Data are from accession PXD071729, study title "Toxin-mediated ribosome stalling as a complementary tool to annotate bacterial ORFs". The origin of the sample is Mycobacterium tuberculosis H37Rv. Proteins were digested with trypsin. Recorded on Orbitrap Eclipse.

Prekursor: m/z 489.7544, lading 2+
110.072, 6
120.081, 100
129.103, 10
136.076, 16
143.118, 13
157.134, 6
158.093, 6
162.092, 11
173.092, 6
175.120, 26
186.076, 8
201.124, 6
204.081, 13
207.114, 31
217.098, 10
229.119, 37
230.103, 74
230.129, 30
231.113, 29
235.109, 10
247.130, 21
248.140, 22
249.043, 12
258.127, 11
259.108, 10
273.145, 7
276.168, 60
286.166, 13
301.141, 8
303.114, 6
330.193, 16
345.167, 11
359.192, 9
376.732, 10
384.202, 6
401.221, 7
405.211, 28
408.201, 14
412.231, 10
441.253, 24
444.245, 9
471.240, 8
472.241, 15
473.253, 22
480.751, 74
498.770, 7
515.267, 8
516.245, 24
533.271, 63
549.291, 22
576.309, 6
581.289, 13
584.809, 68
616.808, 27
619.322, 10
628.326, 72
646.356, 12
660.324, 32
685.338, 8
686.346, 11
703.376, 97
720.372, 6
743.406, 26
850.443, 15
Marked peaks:
175.12: y1
276.17: y2
405.21: y3
533.27: y4
646.36: y5
703.38: y6
850.44: y7
158.09: y1-NH3
516.25: y4-NH3
686.35: y6-NH3
258.13: b2-H2O
259.11: b2-NH3
685.34: b6-H2O
248.14: a2
480.75: precursor-H2O(2+)
472.24: internal LQET
120.08: imm(F)
Proposed peptide: QFGLQETR
Assignment confidence: 0.99
Other possibilities: n/a
Modifications: none; Calculated mass: 977.4930 Da; Cleavages seen: 7 of 7; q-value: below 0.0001; Protein's organism: Mycobacterium tuberculosis; Observed mass: 977.494 Da